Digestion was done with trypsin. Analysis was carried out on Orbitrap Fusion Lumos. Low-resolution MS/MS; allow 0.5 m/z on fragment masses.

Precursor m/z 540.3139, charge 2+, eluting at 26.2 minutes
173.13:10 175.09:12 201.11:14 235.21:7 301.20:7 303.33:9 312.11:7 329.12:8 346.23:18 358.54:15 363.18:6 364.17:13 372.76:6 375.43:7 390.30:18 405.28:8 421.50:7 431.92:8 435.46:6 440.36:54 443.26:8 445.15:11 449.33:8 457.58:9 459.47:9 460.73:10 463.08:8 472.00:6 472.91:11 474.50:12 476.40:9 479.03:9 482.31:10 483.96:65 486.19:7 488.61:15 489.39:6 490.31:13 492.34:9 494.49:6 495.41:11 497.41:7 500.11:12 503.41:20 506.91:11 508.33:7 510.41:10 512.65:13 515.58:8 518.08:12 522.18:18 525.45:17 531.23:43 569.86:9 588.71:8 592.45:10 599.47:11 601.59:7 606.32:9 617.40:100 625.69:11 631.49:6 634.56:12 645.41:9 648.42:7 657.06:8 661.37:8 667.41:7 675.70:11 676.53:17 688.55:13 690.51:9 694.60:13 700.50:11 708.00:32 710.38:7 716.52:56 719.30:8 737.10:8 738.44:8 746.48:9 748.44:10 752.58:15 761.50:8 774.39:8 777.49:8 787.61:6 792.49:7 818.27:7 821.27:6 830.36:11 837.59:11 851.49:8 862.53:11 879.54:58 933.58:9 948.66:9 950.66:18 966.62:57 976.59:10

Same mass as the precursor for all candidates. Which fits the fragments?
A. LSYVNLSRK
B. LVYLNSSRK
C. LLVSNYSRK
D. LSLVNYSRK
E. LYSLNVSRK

Pick A, LSYVNLSRK. Ion types: b and y; matched: 16 for A, 8 for B, 8 for C, 11 for D and 11 for E.

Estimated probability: 0.99
Ions assigned: 173.13: a2, 201.11: b2, 303.33: y2, 346.23: b3-18, 364.17: b3, 390.30: y3, 440.36: y7^2, 483.96: y8^2, 503.41: y4, 531.23: precursor-18^2, 617.40: y5, 690.51: b6, 716.52: y6, 777.49: b7, 862.53: y7-17, 879.54: y7, 933.58: b8, 966.62: y8